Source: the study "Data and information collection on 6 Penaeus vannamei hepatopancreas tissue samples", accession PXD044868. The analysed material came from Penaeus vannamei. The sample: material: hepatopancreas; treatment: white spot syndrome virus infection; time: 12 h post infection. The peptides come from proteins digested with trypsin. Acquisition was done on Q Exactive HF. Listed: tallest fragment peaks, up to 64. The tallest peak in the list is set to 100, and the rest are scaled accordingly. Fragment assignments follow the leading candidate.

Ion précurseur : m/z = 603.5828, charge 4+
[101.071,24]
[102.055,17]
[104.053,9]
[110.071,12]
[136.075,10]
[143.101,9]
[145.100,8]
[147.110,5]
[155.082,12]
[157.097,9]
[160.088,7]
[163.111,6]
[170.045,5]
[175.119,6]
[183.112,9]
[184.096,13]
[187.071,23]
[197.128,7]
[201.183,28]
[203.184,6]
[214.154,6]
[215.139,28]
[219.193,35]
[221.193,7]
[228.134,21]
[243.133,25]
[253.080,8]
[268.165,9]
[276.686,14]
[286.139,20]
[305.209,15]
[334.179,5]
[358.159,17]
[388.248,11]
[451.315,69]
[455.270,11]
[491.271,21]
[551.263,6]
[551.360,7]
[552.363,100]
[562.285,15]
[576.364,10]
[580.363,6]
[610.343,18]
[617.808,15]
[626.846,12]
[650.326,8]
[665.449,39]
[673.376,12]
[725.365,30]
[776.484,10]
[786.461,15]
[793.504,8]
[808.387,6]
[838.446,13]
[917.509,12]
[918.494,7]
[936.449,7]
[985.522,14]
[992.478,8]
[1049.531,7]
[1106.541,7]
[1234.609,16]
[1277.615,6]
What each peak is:
451.315,y_1 +K[+304.2054]
552.363,y_2 +T
276.686,y_2++
665.449,y_3 +I
793.504,y_4 +Q
243.133,b_2 +IE
358.159,b_3 +D
936.449,b_8
1049.531,b_9 +L
1106.541,b_10 +G
1234.609,b_11 +Q
617.808,b_11++
776.484,y_4-NH3
388.248,y_4-H2O++
580.363,y_8-H2O++
673.376,y_10-NH3++
215.139,a_2
157.097,internal VG
187.071,internal GE
228.134,internal VQ
286.139,internal DLG
101.071,Q immonium
102.055,E immonium
110.071,H immonium
Best candidate: IEDVQVHDLGQVGEVQITK[+304.2054]
Estimated confidence: 99%
Modified residues: an iTRAQ 8-plex tag on K19
Calculated mass: 2410.3011 Da
Precursor mass error: +0.4 ppm
Precursor neutral mass: 2410.302 Da